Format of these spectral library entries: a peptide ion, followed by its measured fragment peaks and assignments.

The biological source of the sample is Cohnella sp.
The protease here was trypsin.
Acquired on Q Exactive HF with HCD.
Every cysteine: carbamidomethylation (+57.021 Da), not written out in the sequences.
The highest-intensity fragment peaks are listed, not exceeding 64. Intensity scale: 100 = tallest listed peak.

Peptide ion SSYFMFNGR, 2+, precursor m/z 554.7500
101.072 4
102.056 10
104.053 3 imm. M
110.072 12
120.081 34 imm. F
128.107 5
129.067 7
129.103 13
130.087 7
136.064 3
136.076 100 imm. Y
136.088 3
143.118 4
147.077 10 a2
147.113 11
155.082 3
157.062 3 b2-18
157.097 12
158.093 4 y1-17
159.077 3
159.092 3
169.098 3
171.113 6
175.072 10 b2
175.120 16 y1
178.054 7
185.092 9
199.181 3
201.124 5
209.129 3
210.026 3
215.139 3
217.004 3
217.025 3
217.135 4
223.108 5
232.141 4 y2
245.130 3
283.145 17 internal YF-28
303.525 6
311.139 8 internal YF
320.125 22 b3-18
322.188 3
332.161 3
338.135 7 b3
346.182 6 y3
420.227 3
472.288 4
493.253 28 y4
511.787 8
526.302 3
537.306 4
544.346 3
546.314 8
624.294 55 y5
637.417 3
672.400 4
707.413 10
743.426 6
771.362 50 y6
777.398 4
778.451 11
925.521 9
934.428 12 y7
Certainty: near certain, 99%

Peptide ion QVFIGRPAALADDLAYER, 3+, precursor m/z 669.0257
101.072 13 a1
102.055 16 imm. E
110.072 10
120.081 42 imm. F
129.066 7
129.103 30
130.066 7
130.087 11
136.076 26 imm. Y
143.119 10 internal IG-28
147.113 16
157.134 10 internal AL-28
159.092 13
171.113 12 internal IG
175.120 26 y1
178.054 10
182.129 24
183.114 19
185.129 9 internal AL
200.140 40 a2
201.124 9
210.026 9
210.125 16 b2-18
215.139 7
228.136 18 b2
233.165 6
240.098 6
273.160 6
274.119 33
284.102 6
301.155 7
302.115 54
303.518 18
343.235 20
415.196 8
435.204 9
467.225 8 y3
538.262 23 y4
610.310 7
619.326 8
651.353 30 y5
659.853 20
663.019 63 precursor-18^3
691.354 9
731.439 7
759.392 34 y14^2
766.375 16 y6
791.405 10
792.408 20
815.932 24 y15^2
860.450 7
881.405 22 y7
889.467 100 y16^2
920.454 8
921.453 25
922.460 29
923.508 24 b9-17
939.492 8
952.441 16 y8
1034.543 17
1035.546 18
1036.576 15
1037.553 8
1337.688 7 b13-17
Certainty: near certain, 99%

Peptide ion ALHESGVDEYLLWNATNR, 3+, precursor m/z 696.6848
101.072 11
102.056 18 imm. E
104.053 6
110.072 11 imm. H
120.081 31
129.103 23
130.087 9
136.076 85 imm. Y
147.077 7
147.113 13
159.077 5
159.092 56 imm. W
175.072 6
175.120 18 y1
178.054 9
185.093 7
187.144 5
190.084 6
199.181 8
201.124 7
210.027 7
230.078 6
261.158 6
272.176 6
283.105 5
301.114 16
303.528 12
322.188 6 b3
372.676 7 y6-17^2
390.211 14 y3
461.248 24 y4
469.717 10 b9^2
537.251 7
551.249 8 b10^2
558.263 6 y5-17
574.319 6
575.290 69 y5
582.314 6
683.360 16
687.389 10
687.859 9
694.353 9 b7
744.338 10 y6-17
758.434 8
761.371 100 y6
809.382 12 b8
829.479 7
830.430 15
860.421 8
874.454 49 y7
910.440 7
931.472 9
938.422 45 b9
944.510 10
961.506 5
987.541 13 y8
988.529 7
1032.522 6
1056.446 5
1073.508 6
1091.570 8
1101.488 47 b10
1214.574 27 b11
1327.658 11 b12
Certainty: very likely, 90%